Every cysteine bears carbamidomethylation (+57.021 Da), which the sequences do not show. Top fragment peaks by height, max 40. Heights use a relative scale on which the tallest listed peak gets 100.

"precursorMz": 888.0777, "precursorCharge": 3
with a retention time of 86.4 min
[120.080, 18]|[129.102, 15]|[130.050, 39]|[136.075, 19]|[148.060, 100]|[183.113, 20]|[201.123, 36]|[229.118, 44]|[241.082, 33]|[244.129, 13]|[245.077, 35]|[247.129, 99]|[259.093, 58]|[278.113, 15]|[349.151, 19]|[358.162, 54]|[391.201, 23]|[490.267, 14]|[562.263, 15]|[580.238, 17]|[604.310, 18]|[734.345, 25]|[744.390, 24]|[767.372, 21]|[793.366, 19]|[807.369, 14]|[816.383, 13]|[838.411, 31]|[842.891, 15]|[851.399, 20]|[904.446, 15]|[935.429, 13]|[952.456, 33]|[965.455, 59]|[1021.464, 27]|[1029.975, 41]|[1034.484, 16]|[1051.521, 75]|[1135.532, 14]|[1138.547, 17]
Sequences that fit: {"FN(+0.98)KVNYANVSTNNYALDEVEEVE": "95%"}
Precursor mass error: +1.1 ppm | Intensity explained: 83% | Backbone bonds with an ion: 14 of 22 | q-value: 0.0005 | Neutral mass: 2661.211 Da | Order not fixed by the main ion series: F1-K3, T11-N13, Y14-A15, L16-D17, V19-E21
Peak assignments: 148.060 -> y1 | 247.129 -> y2 | 391.201 -> b3 | 490.267 -> b4 | 604.310 -> b5 | 767.372 -> b6 | 838.411 -> b7 | 952.456 -> b8 | 1051.521 -> b9 | 1138.547 -> b10 | 734.345 -> b13²⁺ | 851.399 -> b15²⁺ | 965.455 -> b17²⁺ | 1029.975 -> b18²⁺ | 130.050 -> y1-H2O | 229.118 -> y2-H2O | 358.162 -> y3-H2O | 935.429 -> b8-NH3 | 807.369 -> b14-NH3²⁺ | 842.891 -> b15-NH3²⁺ | 1021.464 -> b18-NH3²⁺ | 241.082 -> internal-EE-H2O | 244.129 -> internal-N(+0.98)K | 245.077 -> internal-DE | 259.093 -> internal-EE | 278.113 -> internal-NY | 349.151 -> internal-NYA | 120.080 -> imm(F) | 136.075 -> imm(Y)

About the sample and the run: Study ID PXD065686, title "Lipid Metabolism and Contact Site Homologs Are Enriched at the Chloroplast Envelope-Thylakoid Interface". The sample originates from Lathyrus oleraceus. Recorded for this sample: material: chloroplast membrane fraction; extract: sucrose gradient membrane fraction, in-gel tryptic digest. The sample was digested using trypsin. For these measurements the instrument was Orbitrap Eclipse.